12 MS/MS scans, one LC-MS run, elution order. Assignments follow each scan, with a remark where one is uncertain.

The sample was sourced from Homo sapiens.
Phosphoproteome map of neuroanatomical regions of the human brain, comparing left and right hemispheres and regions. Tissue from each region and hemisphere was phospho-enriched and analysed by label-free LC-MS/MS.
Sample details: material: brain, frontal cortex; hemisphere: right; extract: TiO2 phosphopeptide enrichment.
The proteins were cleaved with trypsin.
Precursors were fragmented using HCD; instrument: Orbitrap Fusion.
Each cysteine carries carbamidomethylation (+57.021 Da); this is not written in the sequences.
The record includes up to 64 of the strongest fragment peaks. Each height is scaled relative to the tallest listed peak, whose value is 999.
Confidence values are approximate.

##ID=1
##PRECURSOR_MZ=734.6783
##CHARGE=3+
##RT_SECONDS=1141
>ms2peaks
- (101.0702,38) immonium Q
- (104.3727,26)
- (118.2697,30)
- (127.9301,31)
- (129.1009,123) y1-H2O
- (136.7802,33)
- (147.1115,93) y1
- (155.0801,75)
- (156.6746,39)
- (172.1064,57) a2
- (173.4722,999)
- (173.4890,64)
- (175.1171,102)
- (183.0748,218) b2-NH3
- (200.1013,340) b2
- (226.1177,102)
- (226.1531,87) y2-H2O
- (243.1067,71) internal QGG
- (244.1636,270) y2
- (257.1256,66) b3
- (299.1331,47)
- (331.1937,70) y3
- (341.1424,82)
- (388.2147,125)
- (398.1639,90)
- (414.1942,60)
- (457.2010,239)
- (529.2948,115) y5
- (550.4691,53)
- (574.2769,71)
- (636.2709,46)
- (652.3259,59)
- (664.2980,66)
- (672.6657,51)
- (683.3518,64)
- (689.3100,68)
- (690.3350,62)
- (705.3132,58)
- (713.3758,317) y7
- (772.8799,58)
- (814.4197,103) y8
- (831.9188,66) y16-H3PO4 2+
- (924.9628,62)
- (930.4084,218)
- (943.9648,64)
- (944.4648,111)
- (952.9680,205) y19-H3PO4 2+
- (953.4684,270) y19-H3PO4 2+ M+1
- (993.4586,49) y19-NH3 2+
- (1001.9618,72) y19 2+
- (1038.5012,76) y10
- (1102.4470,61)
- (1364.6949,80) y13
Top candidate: AQGGQTQS[Phospho]PTKSHTPSPTSPK
Estimated probability: 0.80
Other possibilities: AQGGQT[Phospho]QSPTKSHTPSPTSPK [0.15]
Same sequence; the site is what is uncertain.
Species: Homo sapiens

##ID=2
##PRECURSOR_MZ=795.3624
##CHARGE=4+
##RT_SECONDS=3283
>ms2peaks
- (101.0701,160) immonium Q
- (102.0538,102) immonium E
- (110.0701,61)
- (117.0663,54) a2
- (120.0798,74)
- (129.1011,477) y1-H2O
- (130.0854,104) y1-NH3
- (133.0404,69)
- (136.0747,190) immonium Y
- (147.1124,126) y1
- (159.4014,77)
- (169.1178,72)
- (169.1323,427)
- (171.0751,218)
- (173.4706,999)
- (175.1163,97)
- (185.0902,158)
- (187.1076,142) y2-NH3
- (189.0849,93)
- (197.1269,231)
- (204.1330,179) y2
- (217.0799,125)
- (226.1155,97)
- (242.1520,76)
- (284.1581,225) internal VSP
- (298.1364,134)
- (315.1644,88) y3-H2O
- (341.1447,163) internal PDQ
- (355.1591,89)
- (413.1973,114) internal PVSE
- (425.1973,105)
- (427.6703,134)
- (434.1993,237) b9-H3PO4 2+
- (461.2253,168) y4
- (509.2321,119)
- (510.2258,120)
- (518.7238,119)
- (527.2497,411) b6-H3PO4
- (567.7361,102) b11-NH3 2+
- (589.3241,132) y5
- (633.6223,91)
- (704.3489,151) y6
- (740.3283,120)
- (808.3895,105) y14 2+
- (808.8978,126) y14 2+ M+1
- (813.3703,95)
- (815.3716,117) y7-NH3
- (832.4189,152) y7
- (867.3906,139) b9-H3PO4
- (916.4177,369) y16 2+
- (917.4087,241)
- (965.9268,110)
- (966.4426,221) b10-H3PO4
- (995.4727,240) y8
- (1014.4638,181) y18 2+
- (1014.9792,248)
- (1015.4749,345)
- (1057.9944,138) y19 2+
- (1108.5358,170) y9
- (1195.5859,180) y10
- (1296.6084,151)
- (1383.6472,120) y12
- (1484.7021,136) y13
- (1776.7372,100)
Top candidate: SGKQGS[Phospho]PDQVSPVSEMTSTSLYQDKQEGK
Estimated probability: 0.80
Other possibilities: S[Phospho]GKQGSPDQVSPVSEMTSTSLYQDKQEGK [0.15]
Same sequence; the site is what is uncertain.
Species: Homo sapiens

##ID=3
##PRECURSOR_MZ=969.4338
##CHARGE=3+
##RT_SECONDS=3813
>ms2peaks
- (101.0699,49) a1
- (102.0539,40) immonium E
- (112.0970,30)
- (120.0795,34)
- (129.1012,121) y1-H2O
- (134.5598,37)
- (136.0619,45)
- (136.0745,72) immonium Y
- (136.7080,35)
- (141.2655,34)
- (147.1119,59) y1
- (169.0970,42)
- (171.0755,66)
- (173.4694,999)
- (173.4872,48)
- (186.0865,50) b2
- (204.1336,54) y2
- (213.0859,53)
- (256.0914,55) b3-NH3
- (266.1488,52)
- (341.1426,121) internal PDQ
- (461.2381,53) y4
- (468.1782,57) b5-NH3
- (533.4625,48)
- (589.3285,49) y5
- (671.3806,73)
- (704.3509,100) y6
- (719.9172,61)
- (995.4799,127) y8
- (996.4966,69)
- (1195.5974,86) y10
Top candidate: QGSPDQVS[Phospho]PVSEMTSTSLYQDKQEGK
Estimated probability: 0.45
Other possibilities: QGSPDQVSPVS[Phospho]EMTSTSLYQDKQEGK [0.10]; QGSPDQVSPVSEMTS[Phospho]TSLYQDKQEGK [0.10]; QGSPDQVSPVSEMT[Phospho]STSLYQDKQEGK [0.05]
Same sequence; the site is what is uncertain.

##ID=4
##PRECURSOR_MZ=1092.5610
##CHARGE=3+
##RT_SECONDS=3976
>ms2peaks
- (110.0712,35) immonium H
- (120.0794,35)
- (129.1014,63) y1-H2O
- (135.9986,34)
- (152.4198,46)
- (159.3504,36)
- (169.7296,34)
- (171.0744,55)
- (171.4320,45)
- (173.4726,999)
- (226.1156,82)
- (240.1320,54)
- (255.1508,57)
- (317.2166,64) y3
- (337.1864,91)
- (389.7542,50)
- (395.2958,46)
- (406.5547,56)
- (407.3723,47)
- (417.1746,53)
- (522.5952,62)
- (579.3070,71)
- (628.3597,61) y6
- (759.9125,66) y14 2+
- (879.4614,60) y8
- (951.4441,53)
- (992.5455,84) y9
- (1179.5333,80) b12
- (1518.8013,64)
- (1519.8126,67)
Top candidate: NSAAATS[Phospho]PKGTLPPAALEPQTTVIHNPVDGIK
Estimated probability: 0.40
Other possibilities: NS[Phospho]AAATSPKGTLPPAALEPQTTVIHNPVDGIK [0.10]; NSAAAT[Phospho]SPKGTLPPAALEPQTTVIHNPVDGIK [0.05]
Same sequence; the site is what is uncertain.

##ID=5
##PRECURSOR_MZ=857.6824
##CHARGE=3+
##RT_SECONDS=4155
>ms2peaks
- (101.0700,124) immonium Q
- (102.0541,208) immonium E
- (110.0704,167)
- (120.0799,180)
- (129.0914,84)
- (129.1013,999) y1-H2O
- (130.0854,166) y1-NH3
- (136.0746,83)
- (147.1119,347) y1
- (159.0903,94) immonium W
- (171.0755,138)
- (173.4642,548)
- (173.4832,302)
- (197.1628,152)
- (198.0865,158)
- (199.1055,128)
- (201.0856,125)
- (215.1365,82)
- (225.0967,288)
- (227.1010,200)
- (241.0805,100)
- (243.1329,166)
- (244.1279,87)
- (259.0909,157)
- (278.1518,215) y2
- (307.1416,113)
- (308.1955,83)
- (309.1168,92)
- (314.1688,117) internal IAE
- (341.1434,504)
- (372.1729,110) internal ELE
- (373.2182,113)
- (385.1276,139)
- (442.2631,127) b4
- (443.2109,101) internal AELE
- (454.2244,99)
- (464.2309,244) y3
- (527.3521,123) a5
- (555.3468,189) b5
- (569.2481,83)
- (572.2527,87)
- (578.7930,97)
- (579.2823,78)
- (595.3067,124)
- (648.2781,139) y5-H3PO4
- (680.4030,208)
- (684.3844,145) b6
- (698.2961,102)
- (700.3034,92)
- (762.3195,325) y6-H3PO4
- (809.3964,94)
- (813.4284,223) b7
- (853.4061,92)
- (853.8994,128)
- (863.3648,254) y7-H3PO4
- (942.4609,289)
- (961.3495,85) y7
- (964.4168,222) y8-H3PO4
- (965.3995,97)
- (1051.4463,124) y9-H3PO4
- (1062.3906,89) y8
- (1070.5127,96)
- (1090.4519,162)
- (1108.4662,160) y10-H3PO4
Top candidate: KIAELEEEQS[Phospho]QGSTTNS[Phospho]DWMK
Estimated probability: 0.98
Intensity explained: 45%
Species: Homo sapiens

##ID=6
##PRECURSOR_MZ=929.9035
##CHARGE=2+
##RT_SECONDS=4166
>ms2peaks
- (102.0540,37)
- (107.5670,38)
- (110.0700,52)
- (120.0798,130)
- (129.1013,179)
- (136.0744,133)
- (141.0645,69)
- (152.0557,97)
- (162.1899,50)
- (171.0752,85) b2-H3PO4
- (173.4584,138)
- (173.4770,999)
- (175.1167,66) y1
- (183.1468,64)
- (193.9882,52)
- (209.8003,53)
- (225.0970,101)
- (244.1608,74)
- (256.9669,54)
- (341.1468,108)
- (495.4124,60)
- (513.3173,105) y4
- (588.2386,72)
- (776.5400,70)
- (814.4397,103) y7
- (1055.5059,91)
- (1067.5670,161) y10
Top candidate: TS[Phospho]TAPSS[Phospho]PGVDSVPLQR
Estimated probability: 0.40
Other possibilities: T[Phospho]STAPSS[Phospho]PGVDSVPLQR [0.15]; TST[Phospho]APSS[Phospho]PGVDSVPLQR [0.10]; TSTAPS[Phospho]S[Phospho]PGVDSVPLQR [0.05]
Same sequence; the site is what is uncertain.

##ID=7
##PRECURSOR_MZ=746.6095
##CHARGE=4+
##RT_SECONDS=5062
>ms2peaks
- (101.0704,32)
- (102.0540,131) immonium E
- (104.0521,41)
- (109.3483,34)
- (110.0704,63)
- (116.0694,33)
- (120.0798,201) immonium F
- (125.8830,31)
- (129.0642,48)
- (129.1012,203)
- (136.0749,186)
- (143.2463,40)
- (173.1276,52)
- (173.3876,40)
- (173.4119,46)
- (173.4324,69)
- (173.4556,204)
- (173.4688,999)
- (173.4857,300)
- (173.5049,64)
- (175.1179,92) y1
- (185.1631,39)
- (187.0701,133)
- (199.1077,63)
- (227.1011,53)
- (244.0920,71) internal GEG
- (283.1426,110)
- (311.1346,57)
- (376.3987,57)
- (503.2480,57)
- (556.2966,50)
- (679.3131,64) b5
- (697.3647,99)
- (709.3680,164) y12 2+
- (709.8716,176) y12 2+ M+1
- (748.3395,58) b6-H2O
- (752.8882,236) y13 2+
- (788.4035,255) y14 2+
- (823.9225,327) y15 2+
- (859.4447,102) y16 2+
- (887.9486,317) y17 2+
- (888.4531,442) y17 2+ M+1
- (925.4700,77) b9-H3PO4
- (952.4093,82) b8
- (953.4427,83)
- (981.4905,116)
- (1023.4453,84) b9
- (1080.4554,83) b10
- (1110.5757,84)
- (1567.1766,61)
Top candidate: RLS[Phospho]LESEGAGEGAAASPELSALEEAFRR
Estimated probability: 0.90
Intensity explained: 46%
Species: Homo sapiens

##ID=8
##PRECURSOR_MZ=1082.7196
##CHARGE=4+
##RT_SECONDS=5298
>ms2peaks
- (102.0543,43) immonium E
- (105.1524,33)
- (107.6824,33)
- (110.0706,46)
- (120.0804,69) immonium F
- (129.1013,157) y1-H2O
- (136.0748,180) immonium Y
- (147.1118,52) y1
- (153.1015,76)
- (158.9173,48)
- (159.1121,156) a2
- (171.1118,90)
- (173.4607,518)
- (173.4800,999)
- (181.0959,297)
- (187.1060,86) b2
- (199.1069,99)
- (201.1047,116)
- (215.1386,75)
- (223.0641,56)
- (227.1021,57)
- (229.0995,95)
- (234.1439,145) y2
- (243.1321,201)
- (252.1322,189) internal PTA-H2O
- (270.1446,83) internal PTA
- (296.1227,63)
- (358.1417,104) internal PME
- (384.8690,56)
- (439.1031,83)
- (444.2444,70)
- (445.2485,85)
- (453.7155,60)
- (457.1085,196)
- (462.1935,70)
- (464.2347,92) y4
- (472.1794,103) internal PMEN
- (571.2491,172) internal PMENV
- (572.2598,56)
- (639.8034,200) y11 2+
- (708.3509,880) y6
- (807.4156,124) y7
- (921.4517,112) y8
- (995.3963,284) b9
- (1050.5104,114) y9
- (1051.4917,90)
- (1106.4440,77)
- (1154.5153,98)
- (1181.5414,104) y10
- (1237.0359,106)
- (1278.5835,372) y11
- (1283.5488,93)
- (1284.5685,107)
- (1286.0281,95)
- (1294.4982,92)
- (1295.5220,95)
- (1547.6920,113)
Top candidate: SVYSDRGDDS[Phospho]PDSS[Phospho]PEEQKSVIEIPTAPMENVPFTESK
Estimated probability: 0.35
Other possibilities: SVYSDRGDDSPDSS[Phospho]PEEQKS[Phospho]VIEIPTAPMENVPFTESK [0.15]; SVYSDRGDDSPDS[Phospho]S[Phospho]PEEQKSVIEIPTAPMENVPFTESK [0.10]; SVYSDRGDDS[Phospho]PDSSPEEQKS[Phospho]VIEIPTAPMENVPFTESK [0.10]
Same sequence; the site is what is uncertain.

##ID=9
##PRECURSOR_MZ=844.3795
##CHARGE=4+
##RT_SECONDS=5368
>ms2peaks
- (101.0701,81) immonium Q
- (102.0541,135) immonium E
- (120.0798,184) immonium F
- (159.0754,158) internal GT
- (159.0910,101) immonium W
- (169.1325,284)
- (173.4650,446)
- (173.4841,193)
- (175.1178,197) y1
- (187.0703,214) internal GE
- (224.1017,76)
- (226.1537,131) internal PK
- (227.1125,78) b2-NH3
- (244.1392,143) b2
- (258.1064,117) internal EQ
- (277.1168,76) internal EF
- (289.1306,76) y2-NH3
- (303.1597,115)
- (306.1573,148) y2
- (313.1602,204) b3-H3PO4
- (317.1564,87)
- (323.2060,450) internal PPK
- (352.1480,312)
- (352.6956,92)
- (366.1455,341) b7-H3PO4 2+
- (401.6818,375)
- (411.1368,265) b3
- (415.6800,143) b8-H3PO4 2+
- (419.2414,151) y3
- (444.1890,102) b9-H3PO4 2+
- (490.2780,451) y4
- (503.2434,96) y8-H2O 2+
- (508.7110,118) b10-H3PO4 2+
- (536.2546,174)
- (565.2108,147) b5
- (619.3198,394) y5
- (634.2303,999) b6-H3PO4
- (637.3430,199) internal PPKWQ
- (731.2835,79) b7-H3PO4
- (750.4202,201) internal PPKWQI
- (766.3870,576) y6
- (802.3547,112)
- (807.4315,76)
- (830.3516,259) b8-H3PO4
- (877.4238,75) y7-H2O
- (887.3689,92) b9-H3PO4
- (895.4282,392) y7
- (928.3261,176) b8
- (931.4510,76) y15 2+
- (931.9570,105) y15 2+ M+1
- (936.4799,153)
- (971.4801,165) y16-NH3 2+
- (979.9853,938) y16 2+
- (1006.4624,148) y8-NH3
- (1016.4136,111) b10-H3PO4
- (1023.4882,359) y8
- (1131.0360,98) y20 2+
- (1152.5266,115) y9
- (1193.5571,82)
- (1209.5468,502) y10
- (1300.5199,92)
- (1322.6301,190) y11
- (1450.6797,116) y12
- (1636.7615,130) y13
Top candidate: SRS[Phospho]PGS[Phospho]PVGEGTGSPPKWQIGEQEFEALMR
Estimated probability: 0.98
Intensity explained: 80%
Species: Homo sapiens

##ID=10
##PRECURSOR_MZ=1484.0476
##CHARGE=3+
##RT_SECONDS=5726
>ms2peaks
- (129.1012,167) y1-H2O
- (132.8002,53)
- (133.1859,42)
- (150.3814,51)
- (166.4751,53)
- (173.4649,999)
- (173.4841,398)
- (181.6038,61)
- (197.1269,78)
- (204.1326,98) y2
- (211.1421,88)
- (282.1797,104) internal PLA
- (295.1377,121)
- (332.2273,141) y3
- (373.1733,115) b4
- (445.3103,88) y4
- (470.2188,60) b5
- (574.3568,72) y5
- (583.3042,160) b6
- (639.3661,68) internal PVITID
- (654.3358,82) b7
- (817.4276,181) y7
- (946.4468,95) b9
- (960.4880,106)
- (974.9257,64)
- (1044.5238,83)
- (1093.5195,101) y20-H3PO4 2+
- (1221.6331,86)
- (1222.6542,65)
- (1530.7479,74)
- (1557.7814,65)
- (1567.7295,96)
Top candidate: IGSDPLAYEPKEDLPVITIDPAS[Phospho]PQS[Phospho]PESVDLVNEELKGK
Estimated probability: 0.50
Other possibilities: IGSDPLAYEPKEDLPVITIDPAS[Phospho]PQSPES[Phospho]VDLVNEELKGK [0.20]; IGSDPLAYEPKEDLPVITIDPASPQS[Phospho]PES[Phospho]VDLVNEELKGK [0.15]
Same sequence; the site is what is uncertain.
Species: Homo sapiens

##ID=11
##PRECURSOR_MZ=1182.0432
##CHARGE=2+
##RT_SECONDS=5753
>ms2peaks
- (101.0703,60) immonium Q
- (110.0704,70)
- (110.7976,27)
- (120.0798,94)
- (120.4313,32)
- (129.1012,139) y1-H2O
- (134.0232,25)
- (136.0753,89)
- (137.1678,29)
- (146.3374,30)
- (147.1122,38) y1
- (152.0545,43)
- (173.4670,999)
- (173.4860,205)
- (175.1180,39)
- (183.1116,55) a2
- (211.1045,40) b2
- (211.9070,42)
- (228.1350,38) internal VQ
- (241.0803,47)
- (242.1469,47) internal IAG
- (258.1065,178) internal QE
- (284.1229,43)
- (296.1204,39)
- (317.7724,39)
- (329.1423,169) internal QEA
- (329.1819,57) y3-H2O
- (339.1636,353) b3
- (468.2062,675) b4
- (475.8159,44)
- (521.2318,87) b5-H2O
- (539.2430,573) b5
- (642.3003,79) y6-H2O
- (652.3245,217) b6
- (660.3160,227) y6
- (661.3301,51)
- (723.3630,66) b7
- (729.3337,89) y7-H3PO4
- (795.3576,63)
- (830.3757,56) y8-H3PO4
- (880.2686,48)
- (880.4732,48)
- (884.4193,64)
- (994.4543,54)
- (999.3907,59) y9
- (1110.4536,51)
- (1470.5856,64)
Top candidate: [Gln->pyro-Glu]-QVQEAIAGISNAAQATS[Phospho]PTDEAK
Estimated probability: 0.98
Intensity explained: 58%
Species: Homo sapiens

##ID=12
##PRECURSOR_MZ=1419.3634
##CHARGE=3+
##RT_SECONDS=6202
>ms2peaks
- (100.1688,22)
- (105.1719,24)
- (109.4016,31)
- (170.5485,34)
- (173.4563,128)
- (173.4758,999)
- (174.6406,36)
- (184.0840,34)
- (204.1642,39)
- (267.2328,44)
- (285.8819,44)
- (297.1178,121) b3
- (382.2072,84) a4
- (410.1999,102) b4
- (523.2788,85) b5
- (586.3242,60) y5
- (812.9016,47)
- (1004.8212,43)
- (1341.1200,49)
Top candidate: [Gln->pyro-Glu]-QGQIIYNWQGAQSTQDEVAASAILTAQLDEELGGTPVQSR
Estimated probability: 0.60